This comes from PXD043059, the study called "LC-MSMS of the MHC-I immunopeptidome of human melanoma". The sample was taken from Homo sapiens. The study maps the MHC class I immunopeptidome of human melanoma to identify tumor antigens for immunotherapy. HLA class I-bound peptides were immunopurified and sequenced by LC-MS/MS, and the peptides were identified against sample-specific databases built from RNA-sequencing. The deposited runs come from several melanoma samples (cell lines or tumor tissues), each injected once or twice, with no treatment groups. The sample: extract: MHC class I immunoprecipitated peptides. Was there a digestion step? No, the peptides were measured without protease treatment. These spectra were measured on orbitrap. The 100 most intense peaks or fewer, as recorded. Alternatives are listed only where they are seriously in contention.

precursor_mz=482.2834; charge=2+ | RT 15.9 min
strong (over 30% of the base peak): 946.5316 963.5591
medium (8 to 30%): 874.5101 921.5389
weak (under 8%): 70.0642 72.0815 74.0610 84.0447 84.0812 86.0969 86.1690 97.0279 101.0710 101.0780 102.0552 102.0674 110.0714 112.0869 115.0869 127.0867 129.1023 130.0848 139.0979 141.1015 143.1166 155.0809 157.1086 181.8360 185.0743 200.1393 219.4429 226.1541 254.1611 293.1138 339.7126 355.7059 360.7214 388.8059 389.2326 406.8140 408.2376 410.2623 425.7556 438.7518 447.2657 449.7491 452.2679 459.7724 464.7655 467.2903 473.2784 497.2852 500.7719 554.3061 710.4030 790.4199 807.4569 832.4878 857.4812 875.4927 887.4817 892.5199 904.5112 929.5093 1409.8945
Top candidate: RPRRPGGPA [strong]
Modifications: none | Monoisotopic mass: 962.5522 Da | Matched intensity: 58% | Protein match: Uncharacterized protein C10orf95 (C10orf95, Q9H7T3) | Location: 115-123 | Organism: Homo sapiens | Measured neutral mass: 962.552 Da | Order taken from the database: R4-G6
Peak assignments: [(70.0642, "imm. P"), (112.0869, "imm. R-17"), (254.1611, "b2"), (355.7059, "y7^2"), (360.7214, "b6^2"), (389.2326, "b7^2"), (410.2623, "b3"), (473.2784, "precursor-18^2"), (554.3061, "y6"), (710.4030, "y7"), (790.4199, "y8-17"), (807.4569, "y8"), (857.4812, "b8-17"), (874.5101, "b8"), (963.5591, "precursor")]